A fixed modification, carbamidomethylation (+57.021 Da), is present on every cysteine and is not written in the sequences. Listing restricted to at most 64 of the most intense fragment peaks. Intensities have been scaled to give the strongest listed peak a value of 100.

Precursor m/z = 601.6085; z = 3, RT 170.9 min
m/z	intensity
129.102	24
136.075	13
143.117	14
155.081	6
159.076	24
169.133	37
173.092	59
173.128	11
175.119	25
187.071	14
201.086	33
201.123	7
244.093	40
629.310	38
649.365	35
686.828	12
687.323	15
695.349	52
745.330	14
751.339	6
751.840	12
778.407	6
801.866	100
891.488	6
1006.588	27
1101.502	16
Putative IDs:
- AETEDGRWYPEFFR (prob. 90%)
Monoisotopic mass: 1801.8060 Da
Precursor mass error: -1.3 ppm
Matched intensity: 52%
Bonds covered: 6 of 13
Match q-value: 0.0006
Protein: NADH-quinone oxidoreductase subunit I (nuoI, Q88FH0)
Species: Pseudomonas putida
Observed mass: 1801.804 Da
Stretches of unproven order: A1-E2, G6-Y9, P10-F13
Peak labels: imm Y 136.075, a2 173.092, y1 175.119, b2 201.086, y9 2+ 629.310, y10 2+ 686.828, y5 695.349, y11 2+ 751.339, y12 2+ 801.866

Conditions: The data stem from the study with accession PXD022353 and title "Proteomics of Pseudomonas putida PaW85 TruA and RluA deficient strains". Organism of origin: Pseudomonas putida KT2440. Experimental condition: strain: PaW85 (KT2440 isogenic); material: whole cells; genotype: rluA deletion; medium: M9 glucose + casamino acids; time: mid-log phase. The enzyme used for digestion was trypsin. MS/MS acquired on LTQ Orbitrap XL.